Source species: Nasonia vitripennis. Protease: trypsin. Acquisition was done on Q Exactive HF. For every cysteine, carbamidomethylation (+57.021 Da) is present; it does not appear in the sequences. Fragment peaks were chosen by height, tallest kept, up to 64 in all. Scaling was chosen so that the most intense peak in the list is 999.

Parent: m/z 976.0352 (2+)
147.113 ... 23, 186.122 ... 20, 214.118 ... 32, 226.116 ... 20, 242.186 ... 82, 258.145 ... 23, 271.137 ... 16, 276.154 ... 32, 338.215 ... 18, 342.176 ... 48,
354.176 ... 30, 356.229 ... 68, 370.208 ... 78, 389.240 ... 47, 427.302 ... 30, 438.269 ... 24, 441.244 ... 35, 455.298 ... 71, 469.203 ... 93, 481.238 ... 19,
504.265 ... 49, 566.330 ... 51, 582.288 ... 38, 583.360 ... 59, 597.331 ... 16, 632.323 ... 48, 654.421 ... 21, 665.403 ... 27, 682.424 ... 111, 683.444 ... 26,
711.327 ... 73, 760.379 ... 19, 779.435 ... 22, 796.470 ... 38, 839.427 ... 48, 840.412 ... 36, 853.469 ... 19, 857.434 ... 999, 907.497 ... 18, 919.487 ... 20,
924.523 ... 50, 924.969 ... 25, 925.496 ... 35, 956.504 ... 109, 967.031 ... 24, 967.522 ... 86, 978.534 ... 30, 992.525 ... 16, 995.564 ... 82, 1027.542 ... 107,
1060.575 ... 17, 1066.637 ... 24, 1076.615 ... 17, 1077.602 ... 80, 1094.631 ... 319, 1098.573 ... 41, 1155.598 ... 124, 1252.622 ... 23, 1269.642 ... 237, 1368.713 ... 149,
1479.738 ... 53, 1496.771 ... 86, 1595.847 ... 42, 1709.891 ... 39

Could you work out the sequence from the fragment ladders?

The neutral mass of the precursor (m/z 976.0352, 2+) is 1950.056 Da.

y ions in order from the C-terminus, measured from water plus a proton (19.018):
y1 147.113: +128.095 = K
y2 276.154: +129.041 = E
y3 389.240: +113.086 = L/I
y4 504.265: +115.025 = D
y5 632.323: +128.058 = Q
y6 760.379: +128.056 = Q
y7 857.434: +97.055 = P
y8 956.504: +99.070 = V
y9 1027.542: +71.038 = A
y10 1098.573: +71.031 = A
y11 1155.598: +57.025 = G
y12 1269.642: +114.044 = N
y13 1368.713: +99.071 = V
y14 1496.771: +128.058 = Q
y15 1595.847: +99.076 = V
y16 1709.891: +114.044 = N
Delta mass, final y ion to intact peptide (MH+): 241.17 = a gap consistent with K + L/I

The b series is read from the N-terminus and starts from a proton (1.007):
b2 242.186: +241.179 = a gap consistent with K + L/I
b3 356.229: +114.043 = N
b4 455.298: +99.069 = V
b5 583.360: +128.062 = Q
b6 682.424: +99.064 = V
b7 796.470: +114.046 = N
b(n) 924.523: +128.053 = a gap consistent with Q, or A + G
b(n) 995.564: +71.041 = A
b(n) 1094.631: +99.067 = V

These singly charged ions give only part of the sequence: [241.179 Da]NVQVNGAAVPQQDLEK. Read L as L or I.

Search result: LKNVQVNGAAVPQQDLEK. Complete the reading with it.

241.179: LK, 241.179 by calculation
Its calculated mass is 1950.053 Da, and the precursor gives 1950.056.

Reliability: secure, 99%
Marked peaks: 147.113 is y(1), 276.154 is y(2), 389.240 is y(3), 504.265 is y(4), 632.323 is y(5), 760.379 is y(6), 857.434 is y(7), 956.504 is y(8), 1027.542 is y(9), 1098.573 is y(10), 1155.598 is y(11), 1269.642 is y(12), 1368.713 is y(13), 1496.771 is y(14), 1595.847 is y(15), 1709.891 is y(16), 919.487 is y(17)++, 242.186 is b(2), 356.229 is b(3), 455.298 is b(4), 583.360 is b(5), 682.424 is b(6), 796.470 is b(7), 924.523 is b(9), 995.564 is b(10), 1094.631 is b(11), 258.145 is y(2)-H2O, 839.427 is y(7)-H2O, 840.412 is y(7)-NH3, 1252.622 is y(12)-NH3, 1479.738 is y(14)-NH3, 338.215 is b(3)-H2O, 438.269 is b(4)-NH3, 566.330 is b(5)-NH3, 665.403 is b(6)-NH3, 779.435 is b(7)-NH3, 907.497 is b(9)-NH3, 978.534 is b(10)-NH3, 1076.615 is b(11)-H2O, 1077.602 is b(11)-NH3, 427.302 is a(4), 1066.637 is a(11), 967.031 is parent-H2O++, 967.522 is parent-NH3++, 186.122 is int. NV-CO, 214.118 is int. NV, 226.116 is int. PQ, 342.176 is int. NVQ, 354.176 is int. PQQ, 441.244 is int. NVQV, 469.203 is int. PQQD, 582.288 is int. PQQDL, 711.327 is int. PQQDLE